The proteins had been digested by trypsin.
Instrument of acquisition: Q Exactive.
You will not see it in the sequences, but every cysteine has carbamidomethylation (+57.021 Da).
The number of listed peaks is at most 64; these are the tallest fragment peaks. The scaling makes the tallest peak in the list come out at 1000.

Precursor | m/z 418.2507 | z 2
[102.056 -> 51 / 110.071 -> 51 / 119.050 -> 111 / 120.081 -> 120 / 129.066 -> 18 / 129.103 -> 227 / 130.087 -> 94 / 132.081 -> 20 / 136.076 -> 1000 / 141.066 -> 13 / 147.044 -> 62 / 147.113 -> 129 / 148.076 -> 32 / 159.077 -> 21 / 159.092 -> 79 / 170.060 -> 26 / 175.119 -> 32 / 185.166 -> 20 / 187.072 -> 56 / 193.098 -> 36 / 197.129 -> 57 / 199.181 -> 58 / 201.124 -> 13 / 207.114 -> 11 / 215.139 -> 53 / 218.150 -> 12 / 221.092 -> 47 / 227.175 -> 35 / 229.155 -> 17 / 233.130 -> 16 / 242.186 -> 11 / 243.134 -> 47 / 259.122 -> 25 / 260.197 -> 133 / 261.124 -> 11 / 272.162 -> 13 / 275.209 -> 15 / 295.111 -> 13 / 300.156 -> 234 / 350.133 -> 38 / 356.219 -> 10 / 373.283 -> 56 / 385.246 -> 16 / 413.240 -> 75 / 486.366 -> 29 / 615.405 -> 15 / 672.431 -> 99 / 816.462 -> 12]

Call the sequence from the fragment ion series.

The neutral mass of the precursor (m/z 418.2507, 2+) is 834.487 Da.

Reading the y ions from the C-terminus, with water plus a proton (19.018) as the start:
y1 147.113: +128.095 = K
y2 260.197: +113.084 = L/I
y3 373.283: +113.086 = L/I
y4 486.366: +113.083 = L/I
y5 615.405: +129.039 = E
y6 672.431: +57.026 = G
Last y ion to MH+: 163.06 = Y

The b series goes from the N-terminus, and its starting value is a proton (1.007):
b2 221.092: +220.085 = possibly G + Y
b3 350.133: +129.041 = E

The matching peptide is YGEIILK; 834.485 Da is its calculated mass. The steps do not tell L from I, so the letters chosen there are not shown by the ladders.

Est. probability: 99%
Explained peaks:
102.056 → Imm-E
129.103 → y1-H2O
130.087 → y1-NH3
136.076 → Imm-Y
147.113 → y1
159.077 → internal-GE-CO
187.072 → internal-GE
193.098 → a2
199.181 → internal-II-CO
215.139 → internal-EI-CO
221.092 → b2
227.175 → internal-II
242.186 → y2-H2O
243.134 → internal-EI
260.197 → y2
300.156 → internal-GEI
350.133 → b3
356.219 → internal-EII
373.283 → y3
413.240 → internal-GEII
486.366 → y4
615.405 → y5
672.431 → y6